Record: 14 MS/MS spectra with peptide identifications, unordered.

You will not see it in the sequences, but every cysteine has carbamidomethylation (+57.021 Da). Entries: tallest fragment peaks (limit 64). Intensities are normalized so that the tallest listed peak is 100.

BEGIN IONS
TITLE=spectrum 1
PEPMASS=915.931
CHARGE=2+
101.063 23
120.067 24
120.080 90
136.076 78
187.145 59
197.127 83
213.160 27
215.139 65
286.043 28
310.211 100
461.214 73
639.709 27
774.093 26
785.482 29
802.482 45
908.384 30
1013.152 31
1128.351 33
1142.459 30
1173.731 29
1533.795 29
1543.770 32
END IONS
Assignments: 120.080 is imm F, 136.076 is imm Y, 187.145 is a2, 197.127 is b2-H2O, 213.160 is internal-LV, 215.139 is b2, 310.211 is b3-H2O, 461.214 is y4, 908.384 is y7, 1142.459 is y9
Peptide matches:
- LTLVDFYATWCGPCK	90%
Modified residues: only the fixed ones; Formula: C84H123N19O23S2; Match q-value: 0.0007; Order not shown by the fragments: L1-T2, L3-F6, Y7-A8, T9-C11, G12-K15

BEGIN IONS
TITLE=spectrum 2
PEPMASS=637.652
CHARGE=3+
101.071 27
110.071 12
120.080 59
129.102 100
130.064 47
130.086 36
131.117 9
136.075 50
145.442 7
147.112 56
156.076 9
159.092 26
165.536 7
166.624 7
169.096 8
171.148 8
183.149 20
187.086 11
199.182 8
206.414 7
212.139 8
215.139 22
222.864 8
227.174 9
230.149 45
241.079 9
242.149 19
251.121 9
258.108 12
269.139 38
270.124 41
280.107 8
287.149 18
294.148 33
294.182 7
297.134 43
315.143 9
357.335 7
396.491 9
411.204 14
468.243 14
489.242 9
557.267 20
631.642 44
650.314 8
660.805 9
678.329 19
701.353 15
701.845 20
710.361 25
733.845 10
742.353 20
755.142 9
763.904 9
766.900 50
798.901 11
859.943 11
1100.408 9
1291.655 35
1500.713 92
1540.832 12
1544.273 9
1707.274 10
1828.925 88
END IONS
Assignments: 101.071 is a1, 129.102 is y1-H2O, 130.086 is y1-NH3, 136.075 is imm Y, 147.112 is y1, 159.092 is imm W, 230.149 is y2-CH4SO, 287.149 is a2, 294.148 is y2, 297.134 is b2-H2O, 315.143 is b2, 411.204 is b3-NH3, 557.267 is y10++, 631.642 is precursor-H2O+++, 678.329 is y12++, 710.361 is y13-CH4SO++, 733.845 is y13-NH3++, 742.353 is y13++, 766.900 is y14-CH4SO++, 798.901 is y14++, 1291.655 is y12-CH4SO, 1500.713 is b13-H2O
Peptide matches:
- QWLQEIDRYATGGVM[Oxidation]K	90%
Modified residues: oxidation on M15; Formula: C84H131N23O26S; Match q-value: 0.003; Order not shown by the fragments: Q1-W2, E5-I6, D7-V14

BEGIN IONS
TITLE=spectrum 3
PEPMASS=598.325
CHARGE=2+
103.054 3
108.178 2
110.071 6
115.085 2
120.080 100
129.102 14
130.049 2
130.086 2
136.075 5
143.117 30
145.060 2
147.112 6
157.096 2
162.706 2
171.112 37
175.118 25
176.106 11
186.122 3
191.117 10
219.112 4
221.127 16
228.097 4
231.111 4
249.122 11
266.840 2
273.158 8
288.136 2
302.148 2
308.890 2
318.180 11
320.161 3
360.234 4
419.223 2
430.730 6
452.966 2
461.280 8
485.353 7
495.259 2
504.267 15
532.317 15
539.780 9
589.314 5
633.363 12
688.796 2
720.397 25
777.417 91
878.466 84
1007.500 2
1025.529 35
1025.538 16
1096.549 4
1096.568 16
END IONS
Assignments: 120.080 is imm F, 143.117 is a2, 145.060 is internal-GS, 171.112 is b2, 175.118 is y1, 186.122 is internal-GK, 191.117 is internal-AF-CO, 219.112 is internal-AF, 221.127 is internal-FT-CO, 231.111 is internal-FT-H2O, 249.122 is internal-FT, 302.148 is internal-AFT-H2O, 318.180 is b3, 320.161 is internal-AFT, 360.234 is y3, 419.223 is b4, 430.730 is y9-H2O++, 461.280 is y4, 504.267 is y10-H2O++, 532.317 is y5, 539.780 is y11-H2O++, 589.314 is precursor-H2O++, 633.363 is y6, 720.397 is y7, 777.417 is y8, 878.466 is y9, 1025.538 is y10, 1096.568 is y11
Peptide matches:
- VAFTGSTATGKR	99%
Modified residues: none; Formula: C51H86N16O17; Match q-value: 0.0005; Order not shown by the fragments: G10-K11

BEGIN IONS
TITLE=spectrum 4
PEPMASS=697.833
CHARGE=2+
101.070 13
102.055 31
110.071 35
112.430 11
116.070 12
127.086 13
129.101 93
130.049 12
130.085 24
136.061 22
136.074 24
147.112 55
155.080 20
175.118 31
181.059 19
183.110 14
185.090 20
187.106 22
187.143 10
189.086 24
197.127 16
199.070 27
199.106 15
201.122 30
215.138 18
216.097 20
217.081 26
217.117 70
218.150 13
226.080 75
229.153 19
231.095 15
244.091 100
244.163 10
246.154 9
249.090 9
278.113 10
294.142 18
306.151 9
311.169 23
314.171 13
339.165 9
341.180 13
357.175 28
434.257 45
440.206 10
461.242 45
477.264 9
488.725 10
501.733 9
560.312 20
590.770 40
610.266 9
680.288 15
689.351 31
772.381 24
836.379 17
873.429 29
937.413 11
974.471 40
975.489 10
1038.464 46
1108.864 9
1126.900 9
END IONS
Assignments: 102.055 is a1, 175.118 is y1, 216.097 is a2, 226.080 is b2-H2O, 244.091 is b2, 246.154 is y2, 339.165 is b3-H2O, 357.175 is b3, 440.206 is b4-H2O, 461.242 is y4, 560.312 is y5, 689.351 is y6, 836.379 is y7
Peptide matches:
- ENITTM[Oxidation]EVNTAR	99%
Modified residues: oxidation on M6; Formula: C55H95N17O23S; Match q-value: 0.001; Order not shown by the fragments: E1-N2, N9-T10

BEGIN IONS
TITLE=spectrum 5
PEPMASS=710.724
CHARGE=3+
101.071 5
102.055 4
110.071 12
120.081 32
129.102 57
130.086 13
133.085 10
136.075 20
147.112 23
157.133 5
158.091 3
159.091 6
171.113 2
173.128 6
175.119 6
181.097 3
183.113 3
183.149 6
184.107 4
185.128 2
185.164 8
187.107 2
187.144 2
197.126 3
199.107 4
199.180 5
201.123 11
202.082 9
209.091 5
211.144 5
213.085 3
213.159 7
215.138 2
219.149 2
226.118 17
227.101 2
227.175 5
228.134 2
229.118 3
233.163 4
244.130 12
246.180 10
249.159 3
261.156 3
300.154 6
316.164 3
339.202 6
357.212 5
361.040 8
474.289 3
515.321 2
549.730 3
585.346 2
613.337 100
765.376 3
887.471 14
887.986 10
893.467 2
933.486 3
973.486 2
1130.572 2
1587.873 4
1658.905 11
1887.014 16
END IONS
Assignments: 101.071 is imm Q, 102.055 is imm E, 120.081 is imm F, 129.102 is y1-H2O, 130.086 is y1-NH3, 147.112 is y1, 173.128 is y3++, 226.118 is b2-H2O, 227.101 is b2-NH3, 244.130 is b2, 246.180 is y2, 300.154 is internal-LDA, 339.202 is b3-H2O, 357.212 is b3, 474.289 is y4, 887.471 is y16++, 893.467 is b16++, 1587.873 is y14, 1658.905 is y15, 1887.014 is y17
Peptide matches:
- DKLDALINRIQFGGDEVVK	90%
Modified residues: none; Formula: C94H156N26O30; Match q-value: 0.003; Order not shown by the fragments: D1-K2, L6-D15

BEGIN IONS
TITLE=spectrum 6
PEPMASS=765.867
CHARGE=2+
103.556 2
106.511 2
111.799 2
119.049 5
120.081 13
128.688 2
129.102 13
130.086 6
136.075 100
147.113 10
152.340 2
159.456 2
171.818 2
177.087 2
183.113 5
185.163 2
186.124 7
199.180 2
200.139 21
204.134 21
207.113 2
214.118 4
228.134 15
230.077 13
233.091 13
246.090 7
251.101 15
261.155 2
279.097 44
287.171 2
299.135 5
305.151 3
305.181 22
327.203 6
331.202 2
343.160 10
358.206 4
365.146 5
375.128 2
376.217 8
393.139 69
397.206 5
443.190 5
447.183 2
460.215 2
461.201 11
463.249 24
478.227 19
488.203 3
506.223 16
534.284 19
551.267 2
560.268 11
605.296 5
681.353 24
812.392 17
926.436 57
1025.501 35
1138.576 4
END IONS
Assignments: 120.081 is imm F, 129.102 is y1-H2O, 130.086 is y1-NH3, 136.075 is imm Y, 147.113 is y1, 186.124 is y2-H2O, 200.139 is internal-NL-CO, 204.134 is y2, 214.118 is internal-VN, 228.134 is internal-NL, 230.077 is internal-DN, 246.090 is internal-NM, 251.101 is a2, 279.097 is b2, 287.171 is y3-H2O, 305.181 is y3, 327.203 is internal-NLV, 343.160 is internal-DNL, 358.206 is y4-H2O, 365.146 is a3, 375.128 is b3-H2O, 376.217 is y4, 393.139 is b3, 463.249 is y5, 478.227 is a4, 506.223 is b4, 534.284 is y6, 605.296 is b5, 681.353 is y7, 812.392 is y8, 926.436 is y9, 1025.501 is y10, 1138.576 is y11
Peptide matches:
- YDNLVNMFASATGK	99%
Modified residues: none; Formula: C67H103N17O22S; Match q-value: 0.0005; Order not shown by the fragments: Y1-D2

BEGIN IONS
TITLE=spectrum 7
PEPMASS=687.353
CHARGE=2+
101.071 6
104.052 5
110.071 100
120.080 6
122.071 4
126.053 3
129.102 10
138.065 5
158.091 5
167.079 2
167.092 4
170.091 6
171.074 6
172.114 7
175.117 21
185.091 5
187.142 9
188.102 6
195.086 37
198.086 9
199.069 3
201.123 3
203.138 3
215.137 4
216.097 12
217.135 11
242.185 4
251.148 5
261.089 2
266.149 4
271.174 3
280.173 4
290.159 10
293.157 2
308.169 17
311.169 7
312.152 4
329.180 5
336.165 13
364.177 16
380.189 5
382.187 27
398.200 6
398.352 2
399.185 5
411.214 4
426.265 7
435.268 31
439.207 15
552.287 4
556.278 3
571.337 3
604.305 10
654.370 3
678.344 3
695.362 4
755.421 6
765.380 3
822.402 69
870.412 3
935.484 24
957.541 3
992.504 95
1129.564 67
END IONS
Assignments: 104.052 is imm M, 110.071 is imm H, 120.080 is imm F, 158.091 is y1-NH3, 167.092 is internal-HG-CO, 175.117 is y1, 195.086 is internal-HG, 198.086 is internal-GSA-H2O, 216.097 is internal-GSA, 217.135 is a2, 251.148 is internal-LH, 271.174 is y2-NH3, 308.169 is internal-LHG, 364.177 is b3-H2O, 382.187 is b3, 411.214 is a4, 435.268 is y3, 439.207 is b4, 552.287 is b5, 556.278 is y11-H2O++, 604.305 is y5-NH3, 678.344 is precursor-H2O++, 765.380 is y7, 822.402 is y8, 935.484 is y9, 992.504 is y10, 1129.564 is y11
Peptide matches:
- MLHGIGGSADFLR	99%
Modified residues: none; Formula: C60H96N18O17S; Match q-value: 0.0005; Order not shown by the fragments: M1-L2, G7-D10, F11-L12

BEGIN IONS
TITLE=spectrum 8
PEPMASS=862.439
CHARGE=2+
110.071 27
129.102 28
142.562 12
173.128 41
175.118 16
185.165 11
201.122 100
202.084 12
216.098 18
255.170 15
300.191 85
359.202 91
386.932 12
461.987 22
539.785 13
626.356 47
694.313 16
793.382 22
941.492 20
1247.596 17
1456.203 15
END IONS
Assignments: 173.128 is a2, 175.118 is y1, 201.122 is b2, 300.191 is b3, 359.202 is y3, 626.356 is y6, 1247.596 is y13-CH4SO
Peptide matches:
- SIVLSGGSSM[Oxidation]YPGLPSR	90%
Modified residues: oxidation on M10; Formula: C74H122N20O25S; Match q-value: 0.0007; Order not shown by the fragments: S1-I2, L4-Y11, P12-L14, P15-S16

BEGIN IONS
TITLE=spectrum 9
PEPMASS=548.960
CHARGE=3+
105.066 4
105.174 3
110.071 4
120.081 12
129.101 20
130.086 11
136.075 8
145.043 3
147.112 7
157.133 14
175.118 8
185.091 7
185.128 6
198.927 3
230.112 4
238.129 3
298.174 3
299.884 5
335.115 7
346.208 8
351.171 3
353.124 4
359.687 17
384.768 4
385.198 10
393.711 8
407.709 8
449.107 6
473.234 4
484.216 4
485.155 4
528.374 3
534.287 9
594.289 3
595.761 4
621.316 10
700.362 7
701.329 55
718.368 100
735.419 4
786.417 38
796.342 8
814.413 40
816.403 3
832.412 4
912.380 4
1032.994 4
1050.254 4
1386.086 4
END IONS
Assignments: 129.101 is y1-H2O, 130.086 is y1-NH3, 147.112 is y1, 185.091 is internal-PS, 230.112 is internal-TGA, 298.174 is internal-IPS, 346.208 is y4, 351.171 is b8++, 359.687 is y8++, 407.709 is b9++, 534.287 is y6, 621.316 is y7, 700.362 is y8-H2O, 701.329 is b8, 718.368 is y8, 786.417 is a9, 814.413 is b9
Peptide matches:
- GGRTASGNIIPSSTGAAK	90%
Modified residues: none; Formula: C67H117N23O25; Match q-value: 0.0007; Order not shown by the fragments: G1-N8, S13-T14, G15-A17

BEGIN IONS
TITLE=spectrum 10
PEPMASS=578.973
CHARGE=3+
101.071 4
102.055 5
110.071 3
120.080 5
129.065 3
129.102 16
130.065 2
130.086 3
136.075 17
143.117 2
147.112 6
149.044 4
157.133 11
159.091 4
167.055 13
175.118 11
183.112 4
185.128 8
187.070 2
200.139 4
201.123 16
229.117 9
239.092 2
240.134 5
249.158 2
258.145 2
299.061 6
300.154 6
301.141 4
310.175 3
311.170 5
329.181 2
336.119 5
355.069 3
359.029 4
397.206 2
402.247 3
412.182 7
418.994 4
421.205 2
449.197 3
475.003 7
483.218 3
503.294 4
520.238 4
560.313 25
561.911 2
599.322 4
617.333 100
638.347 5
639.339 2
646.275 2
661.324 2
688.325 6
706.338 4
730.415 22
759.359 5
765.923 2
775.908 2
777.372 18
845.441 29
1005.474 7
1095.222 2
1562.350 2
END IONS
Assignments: 102.055 is a1, 136.075 is imm Y, 157.133 is internal-LA-CO, 175.118 is y1, 185.128 is internal-LA, 201.123 is internal-ID-CO, 229.117 is internal-ID, 240.134 is b2-H2O, 258.145 is b2, 300.154 is internal-AID, 311.170 is internal-TNL-H2O, 329.181 is internal-TNL, 336.119 is internal-GDY, 402.247 is y3, 412.182 is b4-H2O, 503.294 is y4, 560.313 is y5, 599.322 is y6-H2O, 617.333 is y6, 688.325 is b6-H2O, 706.338 is b6, 730.415 is y7, 759.359 is b7-H2O, 777.372 is b7, 845.441 is y8, 1005.474 is b9
Peptide matches:
- EKGDYLAIDLGGTNLR	99%
Modified residues: none; Formula: C75H123N21O26; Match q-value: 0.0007; Order not shown by the fragments: E1-K2, G3-L6, N14-L15

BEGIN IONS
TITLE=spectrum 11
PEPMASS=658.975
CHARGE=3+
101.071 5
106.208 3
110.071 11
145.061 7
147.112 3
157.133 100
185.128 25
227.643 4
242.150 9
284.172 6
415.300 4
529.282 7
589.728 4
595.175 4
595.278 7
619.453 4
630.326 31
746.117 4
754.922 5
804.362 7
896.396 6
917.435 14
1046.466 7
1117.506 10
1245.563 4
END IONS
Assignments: 101.071 is imm Q, 110.071 is imm H, 145.061 is internal-GS, 147.112 is y1, 157.133 is a2, 185.128 is b2, 242.150 is b3, 284.172 is y2, 804.362 is y6, 917.435 is y7, 1245.563 is y10
Peptide matches:
- AIGSGSEGAQAELNNEYHK	90%
Modified residues: none; Formula: C82H127N25O32; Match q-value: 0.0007; Order not shown by the fragments: A1-I2, S4-A9, Q10-E12, N14-Y17

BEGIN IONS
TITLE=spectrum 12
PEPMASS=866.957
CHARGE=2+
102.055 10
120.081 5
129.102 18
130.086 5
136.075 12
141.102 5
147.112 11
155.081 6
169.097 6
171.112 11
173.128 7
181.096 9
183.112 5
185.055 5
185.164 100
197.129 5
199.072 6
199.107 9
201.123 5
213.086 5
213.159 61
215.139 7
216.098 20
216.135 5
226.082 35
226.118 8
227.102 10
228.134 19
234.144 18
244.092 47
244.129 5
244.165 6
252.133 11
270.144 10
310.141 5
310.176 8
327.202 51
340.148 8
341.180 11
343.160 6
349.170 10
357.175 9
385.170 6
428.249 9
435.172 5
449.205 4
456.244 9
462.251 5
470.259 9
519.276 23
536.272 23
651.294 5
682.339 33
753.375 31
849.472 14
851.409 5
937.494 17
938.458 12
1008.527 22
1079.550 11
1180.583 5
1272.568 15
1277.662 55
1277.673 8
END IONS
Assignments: 102.055 is imm E, 129.102 is y1-H2O, 130.086 is y1-NH3, 136.075 is imm Y, 147.112 is y1, 171.112 is internal-GL, 181.096 is internal-PT-H2O, 185.164 is a2, 199.107 is internal-PT, 213.159 is b2, 216.098 is internal-NE-CO, 216.135 is y2-H2O, 226.082 is internal-NE-H2O, 226.118 is internal-TAA-H2O, 227.102 is internal-EP, 228.134 is internal-IN, 234.144 is y2, 244.092 is internal-NE, 244.129 is internal-TAA, 252.133 is internal-PTA-H2O, 270.144 is internal-PTA, 310.176 is b3-NH3, 327.202 is b3, 341.180 is internal-PTAA, 349.170 is y3, 357.175 is internal-INE, 428.249 is a4, 449.205 is internal-YGLD, 456.244 is b4, 462.251 is y4, 519.276 is y5, 536.272 is b5-NH3, 682.339 is y6, 753.375 is y7, 937.494 is y9, 1008.527 is y10, 1277.673 is y13
Peptide matches:
- VINEPTAAALAYGLDSK	99%
Modified residues: none; Formula: C77H125N19O26; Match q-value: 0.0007; Order not shown by the fragments: V1-I2, P5-A7, A9-L10

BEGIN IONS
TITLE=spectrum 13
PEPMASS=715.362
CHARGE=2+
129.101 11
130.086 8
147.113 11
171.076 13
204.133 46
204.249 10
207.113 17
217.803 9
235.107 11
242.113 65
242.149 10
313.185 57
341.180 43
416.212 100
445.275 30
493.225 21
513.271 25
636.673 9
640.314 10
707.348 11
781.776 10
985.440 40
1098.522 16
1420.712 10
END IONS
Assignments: 129.101 is y1-H2O, 130.086 is y1-NH3, 147.113 is y1, 204.133 is y2, 445.275 is y4, 493.225 is b8++, 513.271 is b4, 985.440 is b8, 1098.522 is b9
Peptide matches:
- LNERHYGDLQGK	90%
Modified residues: none; Formula: C61H96N20O20; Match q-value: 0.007; Order not shown by the fragments: L1-R4, H5-D8

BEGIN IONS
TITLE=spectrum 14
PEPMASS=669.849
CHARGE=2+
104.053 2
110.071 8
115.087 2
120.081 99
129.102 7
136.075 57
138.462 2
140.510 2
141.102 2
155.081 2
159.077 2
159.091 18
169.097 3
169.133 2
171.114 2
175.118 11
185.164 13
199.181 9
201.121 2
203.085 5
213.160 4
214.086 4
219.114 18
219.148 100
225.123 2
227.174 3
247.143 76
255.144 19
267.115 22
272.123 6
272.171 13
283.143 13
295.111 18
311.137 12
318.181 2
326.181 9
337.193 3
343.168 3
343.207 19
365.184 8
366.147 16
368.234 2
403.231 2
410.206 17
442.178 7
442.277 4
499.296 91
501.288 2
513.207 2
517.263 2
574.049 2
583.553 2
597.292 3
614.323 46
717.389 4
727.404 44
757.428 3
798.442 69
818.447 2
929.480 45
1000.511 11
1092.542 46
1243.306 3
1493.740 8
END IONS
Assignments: 104.053 is imm M, 120.081 is imm F, 136.075 is imm Y, 141.102 is internal-AP-CO, 169.097 is internal-AP, 171.114 is internal-VA, 175.118 is y1, 203.085 is internal-MA, 219.148 is a2, 247.143 is b2, 255.144 is y2-NH3, 267.115 is internal-YM-CO, 272.123 is internal-DGV, 272.171 is y2, 283.143 is internal-FY-CO, 295.111 is internal-YM, 311.137 is internal-FY, 326.181 is y3-NH3, 343.207 is y3, 366.147 is internal-YMA, 410.206 is b3, 442.178 is internal-FYM, 442.277 is y4, 499.296 is y5, 597.292 is y6-NH3, 614.323 is y6, 727.404 is y7, 798.442 is y8, 929.480 is y9, 1092.542 is y10
Peptide matches:
- VFYMAIDGVAPR	99%
Modified residues: none; Formula: C62H95N15O16S; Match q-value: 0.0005; Order not shown by the fragments: V1-F2

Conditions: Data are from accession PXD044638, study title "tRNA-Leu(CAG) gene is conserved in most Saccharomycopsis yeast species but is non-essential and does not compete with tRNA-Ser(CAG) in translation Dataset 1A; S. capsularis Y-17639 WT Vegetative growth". Sample: Saccharomycopsis capsularis. Proteins were proteolysed with trypsin. Analysis was carried out on Q Exactive. Charge deconvolution was applied to those fragments whose charge was readable.